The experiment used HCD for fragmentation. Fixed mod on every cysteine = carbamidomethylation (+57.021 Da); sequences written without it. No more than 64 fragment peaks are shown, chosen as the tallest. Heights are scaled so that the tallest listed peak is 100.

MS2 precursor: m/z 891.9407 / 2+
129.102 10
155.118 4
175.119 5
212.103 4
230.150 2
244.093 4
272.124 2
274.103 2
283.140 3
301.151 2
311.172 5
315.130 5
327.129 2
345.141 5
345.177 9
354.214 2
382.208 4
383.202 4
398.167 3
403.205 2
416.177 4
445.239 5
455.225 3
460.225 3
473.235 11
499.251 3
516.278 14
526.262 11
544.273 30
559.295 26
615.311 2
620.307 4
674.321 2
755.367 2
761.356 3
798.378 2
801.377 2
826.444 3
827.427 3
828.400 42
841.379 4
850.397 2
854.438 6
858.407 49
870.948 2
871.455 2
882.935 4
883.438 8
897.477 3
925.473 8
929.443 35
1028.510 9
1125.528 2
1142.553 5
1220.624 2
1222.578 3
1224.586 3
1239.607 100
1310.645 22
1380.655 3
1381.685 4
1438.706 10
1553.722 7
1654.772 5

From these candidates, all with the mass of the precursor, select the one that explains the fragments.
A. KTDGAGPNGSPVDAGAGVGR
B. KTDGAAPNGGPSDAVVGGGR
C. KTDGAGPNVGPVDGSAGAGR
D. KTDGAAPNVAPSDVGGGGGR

Answer: D (KTDGAAPNVAPSDVGGGGGR). Compare the matched b and y ions: 10 for A, 15 for B, 9 for C and 25 for D.

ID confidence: secure
Explained peaks: 175.119 y1 | 212.103 int(PN) | 230.150 b2 | 244.093 int(DGA) | 272.124 int(DVG) | 274.103 int(TDG) | 283.140 int(APN) | 311.172 int(PNV) | 315.130 int(DGAA) | 345.141 int(TDGA) | 345.177 b3 | 382.208 int(APNV) | 403.205 y5 | 445.239 a5 | 455.225 b5-H2O | 460.225 y6 | 473.235 b5 | 516.278 a6 | 526.262 b6-H2O | 544.273 b6 | 559.295 y7 | 620.307 y14^2 | 674.321 y8 | 755.367 b8 | 761.356 y9 | 826.444 a9 | 841.379 y10-NH3 | 854.438 b9 | 858.407 y10 | 882.935 precursor-H2O^2 | 883.438 precursor-H2O^2 isotope | 897.477 a10 | 925.473 b10 | 929.443 y11 | 1028.510 y12 | 1125.528 y13-NH3 | 1142.553 y13 | 1222.578 y14-NH3 | 1224.586 b13 | 1239.607 y14 | 1310.645 y15 | 1381.685 y16 | 1438.706 y17 | 1553.722 y18 | 1654.772 y19